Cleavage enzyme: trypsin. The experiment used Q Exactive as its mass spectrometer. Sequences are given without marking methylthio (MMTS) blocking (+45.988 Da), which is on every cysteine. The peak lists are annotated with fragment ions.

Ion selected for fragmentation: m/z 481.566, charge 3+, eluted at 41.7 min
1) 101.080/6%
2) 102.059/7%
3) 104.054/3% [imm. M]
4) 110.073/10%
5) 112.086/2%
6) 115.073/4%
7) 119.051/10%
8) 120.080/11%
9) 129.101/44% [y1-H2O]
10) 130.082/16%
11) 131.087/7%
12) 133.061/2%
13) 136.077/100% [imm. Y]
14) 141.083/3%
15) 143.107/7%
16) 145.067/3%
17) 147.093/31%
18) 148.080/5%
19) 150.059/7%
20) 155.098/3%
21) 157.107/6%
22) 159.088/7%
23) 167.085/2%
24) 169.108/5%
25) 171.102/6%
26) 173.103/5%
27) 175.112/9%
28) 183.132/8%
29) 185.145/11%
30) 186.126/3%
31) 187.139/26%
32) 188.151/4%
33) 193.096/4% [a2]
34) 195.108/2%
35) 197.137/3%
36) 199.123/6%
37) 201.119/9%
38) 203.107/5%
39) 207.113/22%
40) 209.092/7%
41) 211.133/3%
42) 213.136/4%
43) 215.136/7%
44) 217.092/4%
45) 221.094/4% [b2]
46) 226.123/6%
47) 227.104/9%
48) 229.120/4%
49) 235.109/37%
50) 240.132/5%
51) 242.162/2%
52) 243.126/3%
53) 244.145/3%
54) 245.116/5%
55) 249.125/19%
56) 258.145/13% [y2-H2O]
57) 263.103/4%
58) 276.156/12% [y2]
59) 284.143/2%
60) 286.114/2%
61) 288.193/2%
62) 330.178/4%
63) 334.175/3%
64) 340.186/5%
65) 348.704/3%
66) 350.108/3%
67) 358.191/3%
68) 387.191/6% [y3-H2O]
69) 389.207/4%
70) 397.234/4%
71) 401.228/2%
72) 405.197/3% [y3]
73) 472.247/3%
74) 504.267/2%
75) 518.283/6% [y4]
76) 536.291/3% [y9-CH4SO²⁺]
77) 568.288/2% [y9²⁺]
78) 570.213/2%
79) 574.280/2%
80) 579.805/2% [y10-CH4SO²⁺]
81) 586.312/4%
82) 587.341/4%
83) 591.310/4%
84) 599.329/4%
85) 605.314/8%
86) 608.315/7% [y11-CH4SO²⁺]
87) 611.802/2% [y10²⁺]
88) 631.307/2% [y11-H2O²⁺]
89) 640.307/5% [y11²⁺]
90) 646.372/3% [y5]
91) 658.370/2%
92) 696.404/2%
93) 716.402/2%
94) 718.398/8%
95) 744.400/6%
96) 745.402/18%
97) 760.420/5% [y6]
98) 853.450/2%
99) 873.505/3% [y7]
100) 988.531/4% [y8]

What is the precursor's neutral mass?
Computed: 1441.676 Da. Method: (m/z − 1.00728) × 3.

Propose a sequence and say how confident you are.
YGSM(ox)DLNKLEEK, probability 99%

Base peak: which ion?
The ion at m/z 136.077 is imm. Y, corresponding to the immonium ion of tyrosine.

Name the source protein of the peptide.
Alpha-1,4 glucan phosphorylase L-1 isozyme, chloroplastic/amyloplastic (P04045), residues 467 to 478; number of other genes with the same peptide: 1.

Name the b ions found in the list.
b2.

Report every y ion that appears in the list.
y2, y3, y4, y5, y6, y7, y8, y9, y10 and y11.